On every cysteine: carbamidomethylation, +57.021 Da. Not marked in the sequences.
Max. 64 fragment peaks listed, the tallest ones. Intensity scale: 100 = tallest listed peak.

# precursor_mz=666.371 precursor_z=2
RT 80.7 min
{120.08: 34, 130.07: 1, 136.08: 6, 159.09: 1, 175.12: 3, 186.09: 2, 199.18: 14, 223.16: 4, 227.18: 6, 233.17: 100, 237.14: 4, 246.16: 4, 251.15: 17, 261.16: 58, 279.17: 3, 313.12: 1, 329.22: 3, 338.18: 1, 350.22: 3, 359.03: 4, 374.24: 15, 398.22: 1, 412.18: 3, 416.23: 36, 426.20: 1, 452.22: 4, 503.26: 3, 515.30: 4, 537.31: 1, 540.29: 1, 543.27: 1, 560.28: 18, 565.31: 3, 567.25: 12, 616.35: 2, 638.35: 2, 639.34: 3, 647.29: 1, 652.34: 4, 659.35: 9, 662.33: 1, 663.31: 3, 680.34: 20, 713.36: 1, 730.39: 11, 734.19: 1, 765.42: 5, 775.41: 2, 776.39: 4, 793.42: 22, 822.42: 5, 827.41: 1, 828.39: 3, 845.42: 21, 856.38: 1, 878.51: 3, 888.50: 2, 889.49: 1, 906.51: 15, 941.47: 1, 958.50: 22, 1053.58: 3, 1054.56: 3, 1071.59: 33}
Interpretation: FILLDNTVHLF
Estimated probability: 0.99
PTMs: none
Share of listed intensity explained: 70%
Peptide ends: one end was not made by the enzyme
Identified fragments: [(120.08, "imm F"), (199.18, "int(IL-CO)"), (223.16, "int(HL-CO)"), (227.18, "int(IL)"), (233.17, "a2"), (237.14, "int(VH)"), (251.15, "int(HL)"), (261.16, "b2"), (279.17, "y2"), (338.18, "int(TVH)"), (350.22, "int(VHL)"), (374.24, "b3"), (398.22, "y3-H2O"), (416.23, "y3"), (452.22, "int(NTVH)"), (515.30, "y4"), (616.35, "y5"), (730.39, "y6"), (827.41, "y7-H2O"), (828.39, "y7-NH3"), (845.42, "y7"), (941.47, "y8-NH3"), (958.50, "y8"), (1053.58, "b9"), (1054.56, "y9-NH3"), (1071.59, "y9")]

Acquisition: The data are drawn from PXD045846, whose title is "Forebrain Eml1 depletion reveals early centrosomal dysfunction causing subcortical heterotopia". Organism: Mus musculus. Experimental condition: strain: Neuro2A; material: cells; genotype: BioID-EML1 wild type; treatment: biotin; dose: 0.05 mM; extract: streptavidin pull-down of biotinylated proteins. enzyme=trypsin. Spectra from Q Exactive, fragmentation method HCD.